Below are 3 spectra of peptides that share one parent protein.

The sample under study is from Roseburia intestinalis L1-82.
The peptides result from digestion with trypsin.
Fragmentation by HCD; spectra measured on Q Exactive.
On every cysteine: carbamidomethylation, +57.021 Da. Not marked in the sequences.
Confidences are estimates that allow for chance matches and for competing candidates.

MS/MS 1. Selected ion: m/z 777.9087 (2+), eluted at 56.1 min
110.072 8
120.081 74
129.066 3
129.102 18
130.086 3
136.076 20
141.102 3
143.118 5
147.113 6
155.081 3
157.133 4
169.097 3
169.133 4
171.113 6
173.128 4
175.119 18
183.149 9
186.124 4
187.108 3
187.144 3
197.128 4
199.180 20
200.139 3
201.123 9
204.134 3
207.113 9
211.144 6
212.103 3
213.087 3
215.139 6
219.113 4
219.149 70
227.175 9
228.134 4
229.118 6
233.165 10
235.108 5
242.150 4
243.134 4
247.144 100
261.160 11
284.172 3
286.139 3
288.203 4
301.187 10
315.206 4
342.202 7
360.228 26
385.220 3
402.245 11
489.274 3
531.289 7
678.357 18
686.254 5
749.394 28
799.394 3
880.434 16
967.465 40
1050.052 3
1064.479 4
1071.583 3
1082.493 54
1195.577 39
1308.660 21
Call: VFLLDSMAFENIR
Est. probability: 99%
Also possible: none close
Ions assigned:
- 175.119: y1
- 288.203: y2
- 402.245: y3
- 531.289: y4
- 678.357: y5
- 749.394: y6
- 880.434: y7
- 967.465: y8
- 1082.493: y9
- 1195.577: y10
- 1308.660: y11
- 247.144: b2
- 360.228: b3
- 385.220: y3-NH3
- 1064.479: y9-H2O
- 219.149: a2
- 199.180: internal LL-CO
- 200.139: internal NI-CO
- 201.123: internal LD-CO
- 219.113: internal AF
- 227.175: internal LL
- 228.134: internal NI
- 229.118: internal LD
- 233.165: internal FL-CO
- 261.160: internal FL
- 342.202: internal LLD
- 489.274: internal FLLD
- 120.081: immonium F

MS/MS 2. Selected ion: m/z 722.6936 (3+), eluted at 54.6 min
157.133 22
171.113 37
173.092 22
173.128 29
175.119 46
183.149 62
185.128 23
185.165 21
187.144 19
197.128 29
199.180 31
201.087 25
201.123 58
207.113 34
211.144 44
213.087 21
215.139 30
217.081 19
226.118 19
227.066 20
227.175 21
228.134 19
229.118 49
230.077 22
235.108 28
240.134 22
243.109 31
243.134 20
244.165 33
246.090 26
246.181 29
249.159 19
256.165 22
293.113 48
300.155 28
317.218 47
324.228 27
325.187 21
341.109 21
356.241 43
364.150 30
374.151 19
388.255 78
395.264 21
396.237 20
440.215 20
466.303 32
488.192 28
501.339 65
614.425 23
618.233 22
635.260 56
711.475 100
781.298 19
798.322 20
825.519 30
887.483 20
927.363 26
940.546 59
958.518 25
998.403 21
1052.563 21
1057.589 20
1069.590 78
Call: MNQNFYEAVEDNPIIAAVK
Est. probability: 99%
Also possible: none close
Ions assigned:
- 246.181: y2
- 317.218: y3
- 388.255: y4
- 501.339: y5
- 614.425: y6
- 711.475: y7
- 356.241: y7^2
- 825.519: y8
- 940.546: y9
- 1069.590: y10
- 246.090: b2
- 374.151: b3
- 488.192: b4
- 635.260: b5
- 798.322: b6
- 927.363: b7
- 998.403: b8
- 1052.563: y10-NH3
- 618.233: b5-NH3
- 781.298: b6-NH3
- 256.165: internal IAA
- 300.155: internal EAV
- 324.228: internal PII
- 325.187: internal NPI
- 364.150: internal YEA
- 395.264: internal PIIA
- 440.215: internal DNPI
- 466.303: internal PIIAA

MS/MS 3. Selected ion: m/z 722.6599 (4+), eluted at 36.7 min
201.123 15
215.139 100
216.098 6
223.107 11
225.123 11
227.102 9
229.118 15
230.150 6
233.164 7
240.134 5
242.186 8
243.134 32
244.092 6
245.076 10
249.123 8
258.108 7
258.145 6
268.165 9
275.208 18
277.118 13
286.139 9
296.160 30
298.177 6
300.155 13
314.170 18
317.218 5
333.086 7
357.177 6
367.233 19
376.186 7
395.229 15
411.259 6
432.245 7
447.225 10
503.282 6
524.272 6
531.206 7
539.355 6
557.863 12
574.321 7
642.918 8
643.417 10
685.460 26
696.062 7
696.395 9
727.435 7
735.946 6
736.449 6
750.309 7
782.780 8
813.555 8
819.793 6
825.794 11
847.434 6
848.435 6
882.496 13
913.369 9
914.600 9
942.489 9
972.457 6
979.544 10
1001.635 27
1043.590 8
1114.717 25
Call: EIAVEFIKEQTEADGIISTKPSLIKK
Est. probability: 99%
Also possible: none close
Ions assigned:
- 275.208: y2
- 685.460: y6
- 813.555: y7
- 914.600: y8
- 1001.635: y9
- 1114.717: y10
- 557.863: y10^2
- 642.918: y12^2
- 735.946: y14^2
- 979.544: y18^2
- 1043.590: y19^2
- 696.062: y19^3
- 782.780: y21^3
- 825.794: y22^3
- 882.496: y24^3
- 243.134: b2
- 314.170: b3
- 727.435: y14-NH3^2
- 225.123: b2-H2O
- 296.160: b3-H2O
- 395.229: b4-H2O
- 524.272: b5-H2O
- 215.139: a2
- 201.123: internal IS
- 229.118: internal VE
- 230.150: internal TK
- 240.134: internal KE-H2O
- 242.186: internal IK
- 244.092: internal ADG
- 249.123: internal EF-CO
- 258.108: internal EQ
- 258.145: internal KE
- 277.118: internal EF
- 286.139: internal DGI
- 298.177: internal PSL
- 300.155: internal AVE
- 357.177: internal ADGI
- 376.186: internal VEF
- 411.259: internal PSLI
- 447.225: internal AVEF
- 539.355: internal PSLIK
- 643.417: y12^2+i
- 696.395: y19^3+i
- 736.449: y14^2+i

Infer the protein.
Glycerol uptake operon antiterminator regulatory protein (glpP, C7GAT0).

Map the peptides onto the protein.
MNQNFYEAVEDNPIIAAVK (1-19), EIAVEFIKEQTEADGIISTKPSLIKK (74-99), VFLLDSMAFENIR (111-123).

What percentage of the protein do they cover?
Out of 189 residues, 58; that is 31%.